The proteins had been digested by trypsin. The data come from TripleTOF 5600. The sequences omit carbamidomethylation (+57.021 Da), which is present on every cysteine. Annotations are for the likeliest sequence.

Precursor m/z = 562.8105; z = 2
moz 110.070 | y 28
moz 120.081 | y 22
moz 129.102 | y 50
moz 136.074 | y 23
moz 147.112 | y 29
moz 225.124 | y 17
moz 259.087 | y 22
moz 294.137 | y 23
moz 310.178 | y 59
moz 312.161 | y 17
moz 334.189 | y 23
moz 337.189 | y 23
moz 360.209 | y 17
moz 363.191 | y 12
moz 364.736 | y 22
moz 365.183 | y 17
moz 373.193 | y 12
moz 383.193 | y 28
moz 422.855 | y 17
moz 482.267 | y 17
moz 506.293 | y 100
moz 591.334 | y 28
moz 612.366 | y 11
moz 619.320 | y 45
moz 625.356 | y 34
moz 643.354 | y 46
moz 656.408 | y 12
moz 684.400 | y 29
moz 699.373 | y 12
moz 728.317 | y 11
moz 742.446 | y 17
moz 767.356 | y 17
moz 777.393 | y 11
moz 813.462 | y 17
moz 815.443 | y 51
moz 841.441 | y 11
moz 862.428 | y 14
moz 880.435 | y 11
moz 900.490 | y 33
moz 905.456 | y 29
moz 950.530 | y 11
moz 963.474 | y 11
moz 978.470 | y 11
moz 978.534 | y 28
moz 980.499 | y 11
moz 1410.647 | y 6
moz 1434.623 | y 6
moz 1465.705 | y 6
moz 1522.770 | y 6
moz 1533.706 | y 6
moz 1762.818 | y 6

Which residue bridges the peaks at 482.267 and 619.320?
It works out to 137.053, which fits histidine (H) (residue mass 137.059).

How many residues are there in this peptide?
Length: 10 residues.

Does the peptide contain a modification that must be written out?
Affirmative: cyclisation to pyroglutamate on the N-terminus.

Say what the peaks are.
m/z 110.070: immonium H
m/z 129.102: y1-H2O+
m/z 136.074: immonium Y
m/z 147.112: y1+
m/z 225.124: b2+
m/z 310.178: y2+
m/z 312.161: b3+
m/z 334.189: internal VHP
m/z 365.183: b4-H2O+
m/z 383.193: b4+
m/z 482.267: b5+
m/z 506.293: y4+
m/z 619.320: b6+
m/z 643.354: y5+
m/z 813.462: y7+
m/z 815.443: b8+
m/z 900.490: y8+

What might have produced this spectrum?
(pyro)-QLSAVHPVYK, 99%

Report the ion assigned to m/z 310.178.
m/z 310.178 is due to y2+, that is, the last 2 residues (YK), charge 1+.

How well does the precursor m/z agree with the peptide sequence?
The expected m/z is 562.8086, making the error +3.4 ppm.

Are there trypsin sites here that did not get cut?
Count: 0.

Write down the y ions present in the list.
y1, y2, y4, y5, y7 and y8.